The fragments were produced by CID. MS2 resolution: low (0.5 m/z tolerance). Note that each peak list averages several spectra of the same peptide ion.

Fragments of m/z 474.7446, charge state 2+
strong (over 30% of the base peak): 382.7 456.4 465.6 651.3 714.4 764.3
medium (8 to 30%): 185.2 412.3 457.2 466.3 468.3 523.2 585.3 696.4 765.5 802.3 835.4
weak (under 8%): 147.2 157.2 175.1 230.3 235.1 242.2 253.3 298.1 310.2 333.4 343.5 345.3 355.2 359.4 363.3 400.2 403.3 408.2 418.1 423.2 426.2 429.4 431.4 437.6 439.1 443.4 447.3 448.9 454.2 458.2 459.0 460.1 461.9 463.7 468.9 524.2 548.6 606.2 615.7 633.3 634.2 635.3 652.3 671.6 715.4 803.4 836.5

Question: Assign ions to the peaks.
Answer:
147.2 y1
157.2 a2
185.2 b2
363.3 y3
382.7 y6^2+
408.2 b4-H2O
426.2 b4
465.6 precursor-H2O^2+
523.2 y4
524.2 y4 isotope
633.3 y5-H2O
651.3 y5
652.3 y5 isotope
764.3 y6
802.3 b7
803.4 b7 isotope
835.4 y7
836.5 y7 isotope

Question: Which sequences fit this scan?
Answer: LALQC[Carbamidomethyl]SEK
Confidence: high, 99%

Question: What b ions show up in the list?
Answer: b2, b4 and b7.

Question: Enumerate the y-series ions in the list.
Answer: y1, y3, y4, y5, y6 and y7.